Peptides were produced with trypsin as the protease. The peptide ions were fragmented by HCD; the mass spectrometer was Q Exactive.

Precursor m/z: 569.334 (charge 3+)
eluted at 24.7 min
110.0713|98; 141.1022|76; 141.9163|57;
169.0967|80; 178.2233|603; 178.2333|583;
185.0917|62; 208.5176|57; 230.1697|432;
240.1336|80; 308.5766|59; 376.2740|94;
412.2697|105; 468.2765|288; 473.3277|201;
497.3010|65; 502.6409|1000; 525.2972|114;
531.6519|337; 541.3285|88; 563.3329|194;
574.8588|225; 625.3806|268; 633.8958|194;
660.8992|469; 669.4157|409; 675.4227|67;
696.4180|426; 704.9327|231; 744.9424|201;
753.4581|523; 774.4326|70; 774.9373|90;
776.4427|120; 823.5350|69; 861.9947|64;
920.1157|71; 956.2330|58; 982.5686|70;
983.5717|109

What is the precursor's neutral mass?
In daltons, 1704.980, from (m/z − 1.00728) × 3.

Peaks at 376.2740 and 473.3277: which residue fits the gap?
The residue matching the gap of 97.0537 is proline (P), residue mass 97.0528.

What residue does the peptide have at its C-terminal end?
K, lysine.

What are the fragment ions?
376.2740 (y1) | 473.3277 (y2) | 823.5350 (y5) | 412.2697 (y5²⁺) | 633.8958 (y9²⁺) | 669.4157 (y10²⁺) | 704.9327 (y11²⁺) | 753.4581 (y12²⁺) | 502.6409 (y12³⁺) | 531.6519 (y13³⁺) | 574.8588 (y8-NH3²⁺) | 625.3806 (y9-NH3²⁺) | 660.8992 (y10-NH3²⁺) | 696.4180 (y11-NH3²⁺) | 744.9424 (y12-NH3²⁺) | 563.3329 (precursor-H2O³⁺) | 141.1022 (int. PA-CO) | 169.0967 (int. PA) | 185.0917 (int. SP) | 240.1336 (int. PAA) | 230.1697 (cleaved tag)

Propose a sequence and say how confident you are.
(+42.01)-ASPAATSVRPPRPK(+229.16) - confident, 99%